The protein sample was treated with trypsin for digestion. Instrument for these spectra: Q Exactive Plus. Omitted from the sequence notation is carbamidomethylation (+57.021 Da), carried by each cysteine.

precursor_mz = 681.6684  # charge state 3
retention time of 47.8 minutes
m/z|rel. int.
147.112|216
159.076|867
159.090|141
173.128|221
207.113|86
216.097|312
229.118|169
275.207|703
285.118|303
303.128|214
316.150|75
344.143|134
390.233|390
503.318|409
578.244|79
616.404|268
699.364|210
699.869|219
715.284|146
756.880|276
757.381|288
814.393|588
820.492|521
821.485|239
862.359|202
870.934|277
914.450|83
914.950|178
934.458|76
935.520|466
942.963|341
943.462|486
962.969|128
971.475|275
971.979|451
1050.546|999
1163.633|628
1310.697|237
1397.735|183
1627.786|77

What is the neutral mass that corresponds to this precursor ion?
Neutral mass = 3 × (m/z − 1.00728) = 2041.983 Da.

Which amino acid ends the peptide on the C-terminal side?
Residue: lysine (K).

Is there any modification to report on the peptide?
No, none to report.

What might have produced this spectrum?
TGGSLDDSFLDDGFLLDKK, probability 99%

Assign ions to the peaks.
147.112 → y1
159.076 → b2
216.097 → b3
229.118 → internal LD
275.207 → y2
285.118 → b4-H2O
303.128 → b4
316.150 → internal SLD
344.143 → internal LDD
390.233 → y3
503.318 → y4
616.404 → y5
699.364 → y12(2+)
699.869 → y12(2+) M+1
715.284 → b8-H2O
756.880 → y13(2+)
757.381 → y13(2+) M+1
814.393 → y14(2+)
820.492 → y7
862.359 → b9-H2O
870.934 → y15(2+)
914.450 → y16(2+)
914.950 → y16(2+) M+1
934.458 → y17-NH3(2+)
935.520 → y8
942.963 → y17(2+)
943.462 → y17(2+) M+1
962.969 → y18-NH3(2+)
971.475 → y18(2+)
971.979 → y18(2+) M+1
1050.546 → y9
1163.633 → y10
1310.697 → y11
1397.735 → y12
1627.786 → y14

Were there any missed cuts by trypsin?
Missed cleavages: 1; C-terminal to K18.

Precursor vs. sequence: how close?
The mass error is -0.5 ppm, as the calculated m/z is 681.6687.